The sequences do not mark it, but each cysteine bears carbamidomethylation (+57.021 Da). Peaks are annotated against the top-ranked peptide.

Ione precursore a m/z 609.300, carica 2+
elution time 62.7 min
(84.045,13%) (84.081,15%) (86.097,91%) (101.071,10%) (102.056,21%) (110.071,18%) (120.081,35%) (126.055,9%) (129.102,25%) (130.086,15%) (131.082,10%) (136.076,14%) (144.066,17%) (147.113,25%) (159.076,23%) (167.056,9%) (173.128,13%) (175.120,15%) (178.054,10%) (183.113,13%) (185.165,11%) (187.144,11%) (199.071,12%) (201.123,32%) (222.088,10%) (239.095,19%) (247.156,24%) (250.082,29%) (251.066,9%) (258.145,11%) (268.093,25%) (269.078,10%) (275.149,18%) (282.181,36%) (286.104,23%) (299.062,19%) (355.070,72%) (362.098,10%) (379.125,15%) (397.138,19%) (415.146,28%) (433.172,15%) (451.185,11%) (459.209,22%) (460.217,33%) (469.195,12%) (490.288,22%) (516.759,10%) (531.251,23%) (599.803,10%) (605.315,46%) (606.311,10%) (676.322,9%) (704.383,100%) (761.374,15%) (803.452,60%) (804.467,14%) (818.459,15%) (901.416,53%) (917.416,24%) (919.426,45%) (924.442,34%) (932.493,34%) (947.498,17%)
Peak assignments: [(84.045, "imm E-H2O"), (84.081, "imm K-NH3"), (86.097, "imm L/I"), (102.056, "imm E"), (129.102, "y1-H2O"), (130.086, "y1-NH3"), (144.066, "a1"), (147.113, "y1"), (258.145, "y2-H2O"), (268.093, "b2-H2O"), (269.078, "b2-NH3"), (286.104, "b2"), (397.138, "b3-H2O"), (415.146, "b3"), (459.209, "internal DTIE"), (490.288, "y4"), (605.315, "y5"), (704.383, "y6"), (803.452, "y7"), (932.493, "y8")]
Shortlist: {"[+42.0106]-ENEVVDTIEK": 0.75}
Measured neutral mass: 1216.585 Da

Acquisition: The study's record names Caenorhabditis briggsae and Pristionchus pacificus. The digesting enzyme was trypsin. Peptides were fragmented with HCD and the spectra were recorded on Q Exactive Plus.